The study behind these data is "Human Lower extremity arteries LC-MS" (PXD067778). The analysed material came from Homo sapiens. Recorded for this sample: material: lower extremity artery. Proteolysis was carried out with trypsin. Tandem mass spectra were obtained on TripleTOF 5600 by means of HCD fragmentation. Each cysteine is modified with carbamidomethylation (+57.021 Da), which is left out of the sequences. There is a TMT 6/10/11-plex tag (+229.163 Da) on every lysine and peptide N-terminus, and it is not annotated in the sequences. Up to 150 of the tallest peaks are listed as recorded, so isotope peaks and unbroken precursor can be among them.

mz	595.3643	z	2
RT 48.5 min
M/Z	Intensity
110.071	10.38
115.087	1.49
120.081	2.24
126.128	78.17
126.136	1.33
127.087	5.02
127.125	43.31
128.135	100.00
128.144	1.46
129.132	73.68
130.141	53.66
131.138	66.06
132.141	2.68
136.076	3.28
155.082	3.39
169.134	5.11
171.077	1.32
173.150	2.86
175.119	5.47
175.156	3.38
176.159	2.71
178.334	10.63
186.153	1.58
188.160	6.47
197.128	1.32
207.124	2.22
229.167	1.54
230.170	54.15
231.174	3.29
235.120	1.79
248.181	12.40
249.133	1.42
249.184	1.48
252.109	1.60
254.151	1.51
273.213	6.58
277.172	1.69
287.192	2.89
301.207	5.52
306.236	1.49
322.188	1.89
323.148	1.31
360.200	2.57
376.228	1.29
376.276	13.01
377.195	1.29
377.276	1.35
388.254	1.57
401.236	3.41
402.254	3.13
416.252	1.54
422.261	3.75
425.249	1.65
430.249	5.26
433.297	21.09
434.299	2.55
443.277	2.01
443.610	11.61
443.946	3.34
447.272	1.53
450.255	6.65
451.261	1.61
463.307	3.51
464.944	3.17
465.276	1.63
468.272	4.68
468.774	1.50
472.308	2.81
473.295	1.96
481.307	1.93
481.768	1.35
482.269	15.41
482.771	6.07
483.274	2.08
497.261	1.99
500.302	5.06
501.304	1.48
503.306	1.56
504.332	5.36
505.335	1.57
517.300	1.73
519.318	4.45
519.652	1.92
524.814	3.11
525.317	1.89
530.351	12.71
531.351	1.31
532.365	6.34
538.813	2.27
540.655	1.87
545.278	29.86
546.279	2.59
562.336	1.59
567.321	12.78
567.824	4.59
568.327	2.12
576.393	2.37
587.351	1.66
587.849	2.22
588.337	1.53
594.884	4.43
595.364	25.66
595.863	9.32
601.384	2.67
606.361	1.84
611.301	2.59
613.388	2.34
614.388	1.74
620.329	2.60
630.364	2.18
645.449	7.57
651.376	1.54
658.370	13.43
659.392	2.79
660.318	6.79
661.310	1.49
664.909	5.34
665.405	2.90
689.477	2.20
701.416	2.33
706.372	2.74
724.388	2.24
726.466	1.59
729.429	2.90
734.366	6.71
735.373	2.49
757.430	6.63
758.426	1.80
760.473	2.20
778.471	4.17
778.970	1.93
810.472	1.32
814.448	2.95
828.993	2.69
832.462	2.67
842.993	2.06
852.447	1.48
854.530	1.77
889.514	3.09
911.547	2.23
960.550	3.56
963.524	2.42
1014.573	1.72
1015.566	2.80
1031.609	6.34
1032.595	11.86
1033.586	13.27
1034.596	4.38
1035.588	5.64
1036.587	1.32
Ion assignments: y1 +K = 376.276; y2 +G = 433.297; y3 +V = 532.365; y4 +L = 645.449; y5 +D = 760.473; y6 +E = 889.514; b1 +A = 301.207; b2 +E = 430.249; b3 +D = 545.278; b5 +LV = 757.430; b6 +G = 814.448; a1 = 273.213; a2 = 402.254; a5 = 729.429; parent 2+ = 595.364; whole tag = 230.170; tag reporter = 126.128; tag reporter = 126.136; tag reporter = 127.125; tag reporter = 128.135; tag reporter = 129.132; tag reporter = 130.141; tag reporter = 131.138; tag reporter M+1 = 132.141; whole tag M+1 = 231.174; y1 M+1 = 377.276; y2 M+1 = 434.299; b3 M+1 = 546.279; parent 2+ M+1 = 595.863; b5 M+1 = 758.426
Peptide matches:
- AEDLVGK - very strong
Chemical formula: C47[13C]8H94N10[15N]2O16; Calculated monoisotopic mass: 1188.7120 Da; Matched intensity: 60%; Bonds covered: 6 of 6; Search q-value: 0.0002; Stretches of unproven order: none